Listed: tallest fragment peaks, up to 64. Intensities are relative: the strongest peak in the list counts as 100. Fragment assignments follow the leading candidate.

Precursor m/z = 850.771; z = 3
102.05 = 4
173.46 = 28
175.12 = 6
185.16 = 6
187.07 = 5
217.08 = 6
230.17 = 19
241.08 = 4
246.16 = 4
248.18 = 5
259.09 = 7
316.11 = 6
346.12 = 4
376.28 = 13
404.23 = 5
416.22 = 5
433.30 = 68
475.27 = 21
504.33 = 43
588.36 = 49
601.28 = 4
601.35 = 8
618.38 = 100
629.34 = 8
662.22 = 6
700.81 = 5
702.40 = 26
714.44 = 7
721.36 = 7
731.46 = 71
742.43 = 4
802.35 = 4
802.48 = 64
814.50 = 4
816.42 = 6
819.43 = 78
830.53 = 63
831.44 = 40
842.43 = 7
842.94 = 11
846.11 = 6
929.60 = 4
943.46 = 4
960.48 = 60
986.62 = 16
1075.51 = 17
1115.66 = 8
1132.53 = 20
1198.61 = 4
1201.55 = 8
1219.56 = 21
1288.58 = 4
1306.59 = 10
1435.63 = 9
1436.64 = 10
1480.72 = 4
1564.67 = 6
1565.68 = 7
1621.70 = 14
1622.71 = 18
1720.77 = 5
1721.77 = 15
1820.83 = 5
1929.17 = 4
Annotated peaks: 376.28: y1 +K(tmt) | 433.30: y2 +G | 504.33: y3 +A | 618.38: y4 +N | 731.46: y5 +I | 830.53: y6 +V | 929.60: y7 +V | 986.62: y8 +G | 1115.66: y9 +E | 404.23: b2 +(tmt)-SS | 475.27: b3 +A | 588.36: b4 +I | 702.40: b5 +N | 831.44: b6 +E | 960.48: b7 +E | 1075.51: b8 +D | 1132.53: b9 +G | 1219.56: b10 +S | 1306.59: b11 +S | 1435.63: b12 +E | 1564.67: b13 +E | 1621.70: b14 +G | 1720.77: b15 +V | 601.35: y4-NH3 | 714.44: y5-NH3 | 943.46: b7-NH3 | 1201.55: b10-H2O | 1288.58: b11-H2O | 187.07: internal EG | 217.08: internal SE | 241.08: internal EE-H2O | 259.09: internal EE | 316.11: internal EEG | 346.12: internal SEE | 102.05: immonium E | 230.17: intact tag | 1436.64: b12 iso1 | 1565.68: b13 iso1 | 1622.71: b14 iso1
Best match: (tmt)-SSAINEEDGSSEEGVVINAGK(tmt) (99%)
Mods: a TMT 6/10/11-plex tag on the N-terminus and a TMT 6/10/11-plex tag on K21
Formula: C100[13C]8H178N26[15N]2O42
Matched intensity: 73%
Protein: Protein MENT (MENT, Q9BUN1)
Taxon: Homo sapiens

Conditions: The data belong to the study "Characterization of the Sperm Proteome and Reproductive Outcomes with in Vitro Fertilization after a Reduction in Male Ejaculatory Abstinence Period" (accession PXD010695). Biological source: Homo sapiens. Conditions of this sample: material: sperm from semen; clinical group: normal. Proteins were proteolysed with trypsin. Acquisition: HCD on Orbitrap Fusion.